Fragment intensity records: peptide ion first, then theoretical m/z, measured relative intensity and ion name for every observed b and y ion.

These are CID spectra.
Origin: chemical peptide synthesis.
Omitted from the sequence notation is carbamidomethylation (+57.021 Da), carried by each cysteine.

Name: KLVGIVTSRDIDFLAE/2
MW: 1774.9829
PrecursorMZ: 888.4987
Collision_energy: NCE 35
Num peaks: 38
332.182 2 y3
341.255 2 b3
398.276 1 b4
477.808 1 b9²⁺
479.250 3 y4
511.360 8 b5
533.264 1 y9²⁺
535.322 2 b10²⁺
591.864 1 b11²⁺
594.277 2 y5
610.429 6 b6
633.322 1 y11²⁺
649.377 8 b12²⁺
707.361 2 y6
711.476 3 b7
718.375 1 y13²⁺
722.912 33 b13²⁺
767.909 1 y14²⁺
779.454 95 b14²⁺
798.508 2 b8
814.972 100 b15²⁺
822.388 1 y7
824.451 9 y15²⁺
954.609 3 b9
978.489 3 y8
1065.521 6 y9
1069.636 8 b10
1166.569 13 y10
1182.720 10 b11
1265.637 15 y11
1297.747 12 b12
1378.721 2 y12
1435.743 7 y13
1444.816 3 b13
1534.811 5 y14
1557.900 1 b14
1628.937 1 b15
1647.895 2 y15

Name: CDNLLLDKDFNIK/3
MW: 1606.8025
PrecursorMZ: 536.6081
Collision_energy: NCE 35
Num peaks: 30
260.197 5 y2
261.158 4 y4²⁺
276.065 17 b2
318.671 3 y5²⁺
374.240 15 y3
382.719 53 y6²⁺
390.108 19 b3
440.232 29 y7²⁺
496.774 64 y8²⁺
503.192 28 b4
521.308 34 y4
544.258 4 b9²⁺
553.316 52 y9²⁺
609.858 32 y10²⁺
616.276 14 b5
617.792 15 b10²⁺
636.335 34 y5
666.880 100 y11²⁺
674.814 5 b11²⁺
724.393 68 y12²⁺
729.360 14 b6
731.356 10 b12²⁺
764.430 7 y6
844.387 18 b7
879.457 13 y7
992.541 7 y8
1087.509 1 b9
1105.625 1 y9
1332.752 1 y11
1348.620 1 b11

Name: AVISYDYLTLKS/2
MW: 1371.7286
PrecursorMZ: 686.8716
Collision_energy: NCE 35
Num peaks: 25
234.145 8 y2
284.197 10 b3
347.229 4 y3
362.716 1 y6²⁺
371.229 8 b4
420.229 1 y7²⁺
448.277 18 y4
501.761 1 y8²⁺
534.292 7 b5
561.361 12 y5
601.819 33 y10²⁺
634.350 100 b11²⁺
649.319 12 b6
651.353 1 y11²⁺
724.424 8 y6
812.383 11 b7
839.451 17 y7
925.467 20 b8
1002.514 17 y8
1026.514 14 b9
1089.546 31 y9
1139.598 48 b10
1202.630 20 y10
1267.693 1 b11
1301.699 1 y11

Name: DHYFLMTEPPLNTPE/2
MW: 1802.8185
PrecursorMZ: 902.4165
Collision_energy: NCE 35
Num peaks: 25
346.161 4 y3
416.156 2 b3
460.204 1 y4
519.224 1 b8²⁺
563.225 3 b4
573.288 1 y5
616.276 1 b10²⁺
670.341 3 y6
676.309 8 b5
729.840 1 b12²⁺
767.393 100 y7
780.364 13 b13²⁺
807.349 14 b6
828.890 3 b14²⁺
908.397 2 b7
997.484 7 y9
1037.440 75 b8
1128.524 7 y10
1134.492 3 b9
1231.545 1 b10
1241.608 2 y11
1344.629 6 b11
1388.677 1 y12
1458.672 9 b12
1559.720 24 b13

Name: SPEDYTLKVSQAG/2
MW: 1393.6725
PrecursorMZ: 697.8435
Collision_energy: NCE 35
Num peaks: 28
275.135 8 y3
314.135 14 b3
362.167 18 y4
402.235 2 y8²⁺
429.162 42 b4
461.235 17 y5
467.729 2 b8²⁺
517.264 4 b9²⁺
541.280 3 y10²⁺
560.780 7 b10²⁺
589.330 100 y6
592.225 70 b5
624.809 55 b11²⁺
654.328 32 y12²⁺
660.328 79 b12²⁺
693.273 1 b6
702.414 13 y7
803.462 95 y8
806.357 61 b7
934.452 36 b8
966.525 55 y9
1033.520 77 b9
1081.552 35 y10
1120.552 45 b10
1210.595 16 y11
1248.611 14 b11
1307.648 1 y12
1319.648 1 b12